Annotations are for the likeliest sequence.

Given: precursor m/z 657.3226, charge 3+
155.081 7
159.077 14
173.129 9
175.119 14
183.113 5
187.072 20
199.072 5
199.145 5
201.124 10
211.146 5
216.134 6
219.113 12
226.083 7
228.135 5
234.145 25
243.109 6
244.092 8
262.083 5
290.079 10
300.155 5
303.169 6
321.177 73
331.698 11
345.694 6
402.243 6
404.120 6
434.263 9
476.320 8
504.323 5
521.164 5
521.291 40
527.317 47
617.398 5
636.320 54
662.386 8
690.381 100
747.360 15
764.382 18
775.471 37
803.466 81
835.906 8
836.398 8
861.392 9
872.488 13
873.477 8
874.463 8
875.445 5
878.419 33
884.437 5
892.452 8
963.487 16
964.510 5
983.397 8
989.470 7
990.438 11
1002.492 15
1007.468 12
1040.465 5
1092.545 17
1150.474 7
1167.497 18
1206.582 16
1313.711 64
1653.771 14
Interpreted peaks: {"b6": 690.381, "b7": 803.466, "y3": 321.177, "y6": 636.320, "b5": 527.317, "y5": 521.291, "a7": 775.471, "y8": 878.419, "y2": 234.145, "b2": 187.072, "y7": 764.382, "y10": 1167.497, "b9": 1092.545, "b10": 1206.582, "b8": 963.487, "y7-NH3": 747.360, "a2": 159.077, "y14-NH3": 1653.771, "y9": 1007.468, "y9-NH3": 990.438, "int. SI": 201.124, "int. C[Carbamidomethyl]E": 290.079, "int. SI-CO": 173.129, "y8-NH3": 861.392, "y4": 434.263, "a6": 662.386, "int. EN": 244.092, "y14++": 835.906, "y15++": 892.452, "int. EN-H2O": 226.083, "y9-H2O": 989.470, "y10-NH3": 1150.474, "y2-H2O": 216.134, "int. NQ": 243.109, "b7++": 402.243, "b6++": 345.694, "y3-H2O": 303.169, "b3": 300.155, "int. C[Carbamidomethyl]E-CO": 262.083, "int. SI-H2O": 183.113}
Sequences that fit:
- ADLAK[Dimethyl]YIC[Carbamidomethyl]ENQDSISSK (probable)
Mods: dimethylation on K5 and carbamidomethylation on C8
Theoretical neutral mass: 1968.9463 Da
Mass error: -0.1 ppm
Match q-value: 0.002
From protein: Albumin (ALB, P02768)
Order not shown by the fragments: A1-D2, A4-K5, S16-K17

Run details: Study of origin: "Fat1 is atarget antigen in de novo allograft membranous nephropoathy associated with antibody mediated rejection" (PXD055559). Derived from Homo sapiens. Experimental condition: material: kidney allograft glomeruli (laser-microdissected, FFPE). The peptides come from proteins digested with trypsin. Measured on Q Exactive.